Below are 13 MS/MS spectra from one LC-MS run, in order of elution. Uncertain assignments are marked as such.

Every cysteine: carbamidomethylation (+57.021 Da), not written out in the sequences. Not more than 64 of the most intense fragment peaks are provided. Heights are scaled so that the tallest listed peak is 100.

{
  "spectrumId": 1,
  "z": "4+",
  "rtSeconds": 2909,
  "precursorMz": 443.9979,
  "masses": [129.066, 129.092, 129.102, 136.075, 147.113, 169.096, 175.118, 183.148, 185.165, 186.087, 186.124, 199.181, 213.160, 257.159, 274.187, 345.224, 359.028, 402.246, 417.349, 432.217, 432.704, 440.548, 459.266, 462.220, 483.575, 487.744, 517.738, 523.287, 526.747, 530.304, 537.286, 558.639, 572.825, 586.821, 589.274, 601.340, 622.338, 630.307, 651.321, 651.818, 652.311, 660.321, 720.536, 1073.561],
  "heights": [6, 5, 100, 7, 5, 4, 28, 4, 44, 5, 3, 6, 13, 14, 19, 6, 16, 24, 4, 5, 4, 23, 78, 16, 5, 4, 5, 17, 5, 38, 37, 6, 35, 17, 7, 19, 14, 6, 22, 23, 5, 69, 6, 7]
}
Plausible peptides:
1) VLLKPAVEGAGVAAGGAVR plus a calcium ion in place of two protons (+37.947 Da), site not determined | very likely
Peak assignments: 129.066 GA internal | 169.096 PA internal | 175.118 y1 | 185.165 a2 | 186.087 GAG internal | 213.160 b2 | 257.159 y2-NH3 | 274.187 y2 | 345.224 y3 | 402.246 y4 | 459.266 y5 | 517.738 y12-H2O^2 | 526.747 y12^2 | 530.304 y6 | 537.286 b11^2 | 558.639 y18^3 | 586.821 b12^2 | 601.340 y7 | 622.338 b13^2 | 651.321 y15-H2O^2 | 651.818 y15-H2O^2 iso1 | 660.321 y15^2 | 1073.561 b11

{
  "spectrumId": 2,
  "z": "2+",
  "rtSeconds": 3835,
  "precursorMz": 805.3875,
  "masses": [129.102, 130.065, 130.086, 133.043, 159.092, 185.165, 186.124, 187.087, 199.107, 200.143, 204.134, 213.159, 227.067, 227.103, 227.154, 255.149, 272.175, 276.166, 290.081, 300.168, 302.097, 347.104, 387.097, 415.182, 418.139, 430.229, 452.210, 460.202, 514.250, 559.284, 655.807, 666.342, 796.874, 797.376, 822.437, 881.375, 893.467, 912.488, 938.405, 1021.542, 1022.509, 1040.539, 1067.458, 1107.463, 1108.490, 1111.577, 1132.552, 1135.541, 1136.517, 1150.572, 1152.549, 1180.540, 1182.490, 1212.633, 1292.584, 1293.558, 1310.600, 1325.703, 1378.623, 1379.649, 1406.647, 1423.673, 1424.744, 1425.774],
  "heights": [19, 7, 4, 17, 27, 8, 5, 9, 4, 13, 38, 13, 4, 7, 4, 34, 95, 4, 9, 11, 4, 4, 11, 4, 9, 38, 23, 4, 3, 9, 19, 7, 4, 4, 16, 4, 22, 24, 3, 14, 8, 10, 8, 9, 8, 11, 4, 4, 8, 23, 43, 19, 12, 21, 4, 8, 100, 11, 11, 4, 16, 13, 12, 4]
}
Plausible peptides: no confident match

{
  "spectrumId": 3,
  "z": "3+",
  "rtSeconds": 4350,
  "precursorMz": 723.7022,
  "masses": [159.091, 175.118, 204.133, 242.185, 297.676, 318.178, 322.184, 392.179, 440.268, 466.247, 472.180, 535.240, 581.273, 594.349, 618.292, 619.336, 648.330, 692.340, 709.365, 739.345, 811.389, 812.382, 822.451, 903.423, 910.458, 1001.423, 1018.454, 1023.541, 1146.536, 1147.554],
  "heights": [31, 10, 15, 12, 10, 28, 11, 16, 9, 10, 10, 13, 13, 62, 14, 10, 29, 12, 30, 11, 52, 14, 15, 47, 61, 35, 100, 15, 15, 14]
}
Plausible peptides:
1) AGYKDLYVLKN(deam)GLDNWNGK | very likely
Peak assignments: 159.091 imm W | 204.133 y2 | 242.185 LK internal | 318.178 y3 | 392.179 DLY internal | 535.240 b5 | 618.292 y5 | 648.330 b6 | 811.389 b7 | 903.423 y8 | 910.458 b8 | 1001.423 y9-NH3 | 1018.454 y9 | 1023.541 b9 | 1146.536 y10

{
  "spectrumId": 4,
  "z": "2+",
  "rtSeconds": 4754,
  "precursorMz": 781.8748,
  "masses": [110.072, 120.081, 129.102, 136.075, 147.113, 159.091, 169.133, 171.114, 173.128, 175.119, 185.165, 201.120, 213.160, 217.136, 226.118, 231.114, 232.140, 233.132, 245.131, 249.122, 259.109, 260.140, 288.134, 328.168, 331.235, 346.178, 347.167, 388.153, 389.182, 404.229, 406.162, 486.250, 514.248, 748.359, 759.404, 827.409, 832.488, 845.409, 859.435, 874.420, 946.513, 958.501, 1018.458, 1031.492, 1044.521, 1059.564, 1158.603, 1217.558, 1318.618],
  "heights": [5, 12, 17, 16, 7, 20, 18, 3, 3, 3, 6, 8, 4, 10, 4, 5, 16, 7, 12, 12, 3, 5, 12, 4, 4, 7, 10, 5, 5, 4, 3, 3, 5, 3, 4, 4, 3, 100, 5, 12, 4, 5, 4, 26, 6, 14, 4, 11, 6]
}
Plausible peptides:
1) LMTWWPSQETQR | near certain
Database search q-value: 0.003
Peak assignments: 159.091 imm W | 175.119 y1 | 217.136 a2 | 245.131 b2 | 260.140 TW-CO internal | 288.134 TW internal | 328.168 b3-H2O | 346.178 b3 | 404.229 y3 | 514.248 b4-H2O | 748.359 y6 | 827.409 y7-H2O | 845.409 y7 | 1031.492 y8 | 1217.558 y9 | 1318.618 y10

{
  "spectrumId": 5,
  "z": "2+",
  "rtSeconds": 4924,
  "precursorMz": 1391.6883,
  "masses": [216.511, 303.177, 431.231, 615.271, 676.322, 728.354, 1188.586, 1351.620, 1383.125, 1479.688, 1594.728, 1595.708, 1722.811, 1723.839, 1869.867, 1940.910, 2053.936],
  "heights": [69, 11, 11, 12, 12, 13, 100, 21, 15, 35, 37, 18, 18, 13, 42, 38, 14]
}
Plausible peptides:
1) ALDNSNLLAFKDQYPSQLSGGMQQR via the M+1 peak | near certain
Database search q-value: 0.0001
Peak assignments: 303.177 y2 | 431.231 y3 | 615.271 b6 | 676.322 y6 | 728.354 b7 | 1188.586 y11 | 1351.620 y12 | 1479.688 y13 | 1594.728 y14 | 1722.811 y15 | 1869.867 y16 | 1940.910 y17

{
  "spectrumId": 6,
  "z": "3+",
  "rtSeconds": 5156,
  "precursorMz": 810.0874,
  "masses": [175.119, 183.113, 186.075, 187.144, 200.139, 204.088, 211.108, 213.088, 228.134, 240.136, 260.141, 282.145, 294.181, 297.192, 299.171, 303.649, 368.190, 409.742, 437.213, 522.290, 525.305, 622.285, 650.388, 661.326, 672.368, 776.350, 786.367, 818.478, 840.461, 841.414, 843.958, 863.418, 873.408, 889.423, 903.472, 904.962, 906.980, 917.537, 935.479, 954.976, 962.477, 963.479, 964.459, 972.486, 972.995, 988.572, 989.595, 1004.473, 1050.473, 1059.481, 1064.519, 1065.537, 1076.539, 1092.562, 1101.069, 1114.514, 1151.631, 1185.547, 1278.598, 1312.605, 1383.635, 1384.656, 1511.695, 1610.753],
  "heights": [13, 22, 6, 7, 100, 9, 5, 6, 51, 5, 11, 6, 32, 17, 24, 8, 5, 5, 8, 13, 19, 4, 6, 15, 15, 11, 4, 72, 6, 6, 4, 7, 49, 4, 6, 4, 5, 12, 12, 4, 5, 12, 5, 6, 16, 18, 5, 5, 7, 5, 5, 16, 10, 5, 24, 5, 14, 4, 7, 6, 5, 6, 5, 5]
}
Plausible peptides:
1) NLASVDAAVVNNSYAVPAKIDFK + a sodium ion in place of a proton (+21.982 Da) (site open) | very likely
Peak assignments: 200.139 a2 | 211.108 b2-NH3 | 228.134 b2 | 282.145 b3-NH3 | 294.181 y2 | 297.192 PAK internal | 299.171 b3 | 368.190 b4-H2O | 409.742 y7^2 | 522.290 y4 | 525.305 PAKID internal | 622.285 b6 | 650.388 y5 | 672.368 PAKIDF internal | 818.478 y7 | 863.418 b9 | 917.537 y8 | 962.477 b10 | 963.479 y18-H2O^2 | 972.486 y18^2 | 988.572 y9 | 1065.537 y20^2 | 1076.539 b11 | 1092.562 y21-NH3^2 | 1101.069 y21^2 | 1151.631 y10 | 1511.695 b15 | 1610.753 b16

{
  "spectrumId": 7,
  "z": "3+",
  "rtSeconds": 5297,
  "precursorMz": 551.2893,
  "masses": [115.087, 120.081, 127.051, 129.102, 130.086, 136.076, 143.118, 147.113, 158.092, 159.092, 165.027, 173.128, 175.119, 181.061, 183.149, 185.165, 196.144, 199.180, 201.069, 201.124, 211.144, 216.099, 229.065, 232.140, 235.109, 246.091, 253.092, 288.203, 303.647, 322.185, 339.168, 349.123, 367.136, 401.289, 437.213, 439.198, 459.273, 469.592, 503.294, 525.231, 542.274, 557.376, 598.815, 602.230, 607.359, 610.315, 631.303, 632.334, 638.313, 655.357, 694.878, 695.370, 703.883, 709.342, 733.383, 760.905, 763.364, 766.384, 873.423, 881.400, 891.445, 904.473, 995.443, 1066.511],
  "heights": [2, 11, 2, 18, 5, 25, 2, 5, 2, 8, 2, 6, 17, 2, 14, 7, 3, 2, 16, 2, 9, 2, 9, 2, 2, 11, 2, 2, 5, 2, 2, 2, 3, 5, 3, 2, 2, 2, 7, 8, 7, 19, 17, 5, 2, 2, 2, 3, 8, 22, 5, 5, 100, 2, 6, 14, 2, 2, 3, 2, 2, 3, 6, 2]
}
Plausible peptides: none found

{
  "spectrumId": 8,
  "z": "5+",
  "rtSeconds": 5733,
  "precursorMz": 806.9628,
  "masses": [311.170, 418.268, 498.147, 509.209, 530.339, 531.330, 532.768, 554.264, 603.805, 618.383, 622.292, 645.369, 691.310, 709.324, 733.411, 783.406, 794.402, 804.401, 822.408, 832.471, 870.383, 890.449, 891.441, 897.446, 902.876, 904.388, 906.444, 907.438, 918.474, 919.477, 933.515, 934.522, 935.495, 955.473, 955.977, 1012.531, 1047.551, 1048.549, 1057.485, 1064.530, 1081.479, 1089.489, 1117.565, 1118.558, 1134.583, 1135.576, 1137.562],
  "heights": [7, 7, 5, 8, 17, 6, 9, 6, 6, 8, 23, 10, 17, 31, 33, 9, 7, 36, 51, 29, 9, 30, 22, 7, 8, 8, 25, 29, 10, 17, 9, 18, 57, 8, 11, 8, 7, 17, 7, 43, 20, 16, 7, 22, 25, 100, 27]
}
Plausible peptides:
1) AANDHLSILEAWSDNDTPYLHDDGDN(deam)MINM(ox)DNKLR | long shot
2) AANDHLSILEAWSDNDTPYLHDDGDNMIN(deam)M(ox)DNKLR | long shot
Peak assignments (first sequence): 509.209 b5 | 530.339 y4 | 532.768 b10^2 | 622.292 b6 | 645.369 y5 | 691.310 b7-H2O | 709.324 b7 | 804.401 b8-H2O | 822.408 b8 | 902.876 y15^2 | 906.444 y7 | 918.474 b9-NH3 | 935.495 b9 | 1057.485 b19^2 | 1064.530 b10 | 1089.489 y18^2 | 1117.565 b11-H2O | 1118.558 b11-NH3 | 1135.576 b11

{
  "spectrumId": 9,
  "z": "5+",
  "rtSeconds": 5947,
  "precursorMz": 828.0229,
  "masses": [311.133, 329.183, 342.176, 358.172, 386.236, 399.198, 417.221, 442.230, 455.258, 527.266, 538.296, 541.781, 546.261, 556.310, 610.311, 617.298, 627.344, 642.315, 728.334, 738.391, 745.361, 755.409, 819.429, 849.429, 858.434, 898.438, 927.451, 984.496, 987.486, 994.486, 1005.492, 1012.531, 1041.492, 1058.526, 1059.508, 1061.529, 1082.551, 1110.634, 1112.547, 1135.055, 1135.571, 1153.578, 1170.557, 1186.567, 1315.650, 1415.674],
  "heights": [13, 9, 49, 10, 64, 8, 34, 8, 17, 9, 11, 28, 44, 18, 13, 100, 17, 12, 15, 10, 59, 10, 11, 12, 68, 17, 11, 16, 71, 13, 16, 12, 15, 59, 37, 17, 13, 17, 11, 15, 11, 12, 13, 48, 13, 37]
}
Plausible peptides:
1) INNLTAQQQAAQAQVN(deam)TIQGQVSALQTQQAELQAENQR via the M+1 peak | long shot
2) INNLTAQQQAAQAQVNTIQGQVSALQTQQAELQAENQR via the M+2 peak | long shot
3) INNLTAQQQAAQAQ(deam)VNTIQGQVSALQTQQAELQAENQR via the M+1 peak | long shot
4) INNLTAQQQAAQ(deam)AQVNTIQGQVSALQTQQAELQAENQR via the M+1 peak | long shot
Peak assignments (first sequence): 329.183 NLT internal | 342.176 b3 | 358.172 QTQ internal | 399.198 QQAA internal | 417.221 y3 | 442.230 QAEL internal | 455.258 b4 | 538.296 b5-H2O | 546.261 y4 | 556.310 b5 | 610.311 b6-NH3 | 617.298 y5 | 627.344 b6 | 728.334 y6-NH3 | 738.391 b7-NH3 | 745.361 y6 | 755.409 b7 | 858.434 y7 | 987.486 y8 | 994.486 b9-NH3 | 1012.531 y18-H2O^2 | 1041.492 y9-NH3 | 1058.526 y9 | 1082.551 b10 | 1135.571 b11-H2O | 1153.578 b11 | 1186.567 y10 | 1415.674 y12

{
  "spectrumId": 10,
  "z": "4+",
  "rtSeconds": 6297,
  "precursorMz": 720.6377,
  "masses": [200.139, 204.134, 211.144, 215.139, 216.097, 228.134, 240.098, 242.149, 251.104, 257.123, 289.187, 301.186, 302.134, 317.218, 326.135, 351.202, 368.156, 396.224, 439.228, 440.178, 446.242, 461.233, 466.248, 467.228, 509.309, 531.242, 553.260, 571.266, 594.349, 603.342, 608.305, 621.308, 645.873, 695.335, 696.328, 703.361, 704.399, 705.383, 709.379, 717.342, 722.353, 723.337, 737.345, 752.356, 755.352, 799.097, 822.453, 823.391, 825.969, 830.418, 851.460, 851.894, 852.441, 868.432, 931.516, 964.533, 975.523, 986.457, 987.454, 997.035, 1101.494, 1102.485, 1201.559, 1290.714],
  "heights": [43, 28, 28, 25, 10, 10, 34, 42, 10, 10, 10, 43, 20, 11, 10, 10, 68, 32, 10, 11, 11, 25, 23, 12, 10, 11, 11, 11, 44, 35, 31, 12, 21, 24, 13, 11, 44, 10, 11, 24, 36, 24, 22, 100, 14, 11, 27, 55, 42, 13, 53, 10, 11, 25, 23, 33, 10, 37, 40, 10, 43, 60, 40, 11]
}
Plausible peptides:
1) QQQVMSAIMSQIKDPTKLFTGSAALGK via the M+1 peak | very likely
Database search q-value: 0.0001
Peak assignments: 204.134 y2 | 216.097 GSA internal | 240.098 b2-NH3 | 242.149 ALG internal | 257.123 b2 | 317.218 y3 | 368.156 b3-NH3 | 466.248 b4-H2O | 467.228 b4-NH3 | 603.342 y7 | 645.873 y13^2 | 704.399 y8 | 755.352 b7-H2O | 799.097 y23^3 | 851.460 y9 | 868.432 b8-H2O | 931.516 y18^2 | 964.533 y10 | 997.035 y19^2

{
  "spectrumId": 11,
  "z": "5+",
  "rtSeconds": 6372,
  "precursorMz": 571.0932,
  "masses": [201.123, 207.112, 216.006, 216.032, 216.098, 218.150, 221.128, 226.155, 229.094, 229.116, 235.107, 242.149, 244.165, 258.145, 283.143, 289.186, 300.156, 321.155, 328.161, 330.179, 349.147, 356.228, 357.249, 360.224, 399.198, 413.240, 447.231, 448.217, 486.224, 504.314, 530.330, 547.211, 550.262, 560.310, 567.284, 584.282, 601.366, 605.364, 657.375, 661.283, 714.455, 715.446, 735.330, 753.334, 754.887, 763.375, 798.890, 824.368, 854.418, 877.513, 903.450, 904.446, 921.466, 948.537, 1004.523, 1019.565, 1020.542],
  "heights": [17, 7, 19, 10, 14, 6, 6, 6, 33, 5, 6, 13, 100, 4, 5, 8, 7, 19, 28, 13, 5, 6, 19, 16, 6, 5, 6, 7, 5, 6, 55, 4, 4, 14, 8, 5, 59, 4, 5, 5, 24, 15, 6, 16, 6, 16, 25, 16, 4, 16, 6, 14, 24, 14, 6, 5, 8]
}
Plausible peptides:
1) GAGYVLKDQATNTYFSLVSDNTFLPK via the M+2 peak | likely
2) GAGYVLKDQATN(deam)TYFSLVSDNTFLPK via the M+1 peak | long shot
Peak assignments (first sequence): 226.155 y2-H2O | 244.165 y2 | 321.155 a4 | 349.147 b4 | 357.249 y3 | 448.217 b5 | 504.314 y4 | 567.284 p-NH3^5 | 605.364 y5 | 903.450 y8-H2O | 904.446 y8-NH3 | 921.466 y8 | 1020.542 y9

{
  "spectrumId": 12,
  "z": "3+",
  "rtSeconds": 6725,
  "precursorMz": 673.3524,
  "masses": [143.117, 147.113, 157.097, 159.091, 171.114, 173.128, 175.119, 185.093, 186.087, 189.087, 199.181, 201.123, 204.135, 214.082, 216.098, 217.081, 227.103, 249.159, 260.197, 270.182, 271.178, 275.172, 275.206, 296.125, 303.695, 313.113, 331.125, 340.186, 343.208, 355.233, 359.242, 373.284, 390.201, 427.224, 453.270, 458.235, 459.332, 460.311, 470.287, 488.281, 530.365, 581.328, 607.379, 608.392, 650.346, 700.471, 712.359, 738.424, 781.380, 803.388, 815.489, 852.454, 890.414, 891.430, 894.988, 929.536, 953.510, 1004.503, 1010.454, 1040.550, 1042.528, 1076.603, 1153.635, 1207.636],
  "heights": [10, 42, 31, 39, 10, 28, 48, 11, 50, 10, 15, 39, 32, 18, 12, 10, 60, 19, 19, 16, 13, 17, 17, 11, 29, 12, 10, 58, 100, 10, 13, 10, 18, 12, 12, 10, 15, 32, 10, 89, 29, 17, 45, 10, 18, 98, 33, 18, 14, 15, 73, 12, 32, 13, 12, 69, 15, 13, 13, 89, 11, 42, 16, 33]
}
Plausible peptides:
1) GVIYTDNTLSTNMFSILK via the M+1 peak | near certain
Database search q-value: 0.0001
Peak assignments: 147.113 y1 | 157.097 b2 | 260.197 y2 | 270.182 b3 | 373.284 y3 | 460.311 y4 | 607.379 y5 | 738.424 y6 | 852.454 y7 | 953.510 y8 | 1040.550 y9 | 1153.635 y10

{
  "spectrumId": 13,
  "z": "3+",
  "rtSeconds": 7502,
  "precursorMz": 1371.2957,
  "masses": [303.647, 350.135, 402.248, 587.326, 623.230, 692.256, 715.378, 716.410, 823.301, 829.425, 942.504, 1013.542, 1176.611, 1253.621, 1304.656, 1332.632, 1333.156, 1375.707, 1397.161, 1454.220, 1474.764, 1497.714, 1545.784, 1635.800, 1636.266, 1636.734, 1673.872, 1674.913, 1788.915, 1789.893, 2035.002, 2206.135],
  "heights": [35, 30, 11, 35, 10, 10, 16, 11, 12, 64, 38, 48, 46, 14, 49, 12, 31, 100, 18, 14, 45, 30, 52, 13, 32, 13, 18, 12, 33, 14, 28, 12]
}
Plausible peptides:
1) SFDTGDSMYNSLESASVDAVMDDKAVAQYAINQGQNLR via the M+1 peak | very likely
2) SFDTGDSMYN(deam)SLESASVDAVMDDKAVAQYAINQGQNLR | long shot
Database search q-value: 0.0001
Peak assignments (first sequence): 350.135 b3 | 402.248 y3 | 587.326 y5 | 623.230 b6 | 692.256 b7-H2O | 715.378 y6 | 823.301 b8-H2O | 829.425 y7 | 942.504 y8 | 1013.542 y9 | 1176.611 y10 | 1253.621 y23^2 | 1304.656 y11 | 1332.632 y25^2 | 1375.707 y12 | 1397.161 y26^2 | 1474.764 y13 | 1545.784 y14 | 1635.800 y30^2 | 1788.915 y16 | 2035.002 y18

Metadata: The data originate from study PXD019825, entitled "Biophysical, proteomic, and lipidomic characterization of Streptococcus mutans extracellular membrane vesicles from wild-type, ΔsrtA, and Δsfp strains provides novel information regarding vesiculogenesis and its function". Origin (species): Streptococcus mutans serotype C. For digestion, trypsin was used. MS/MS acquired on Q Exactive HF.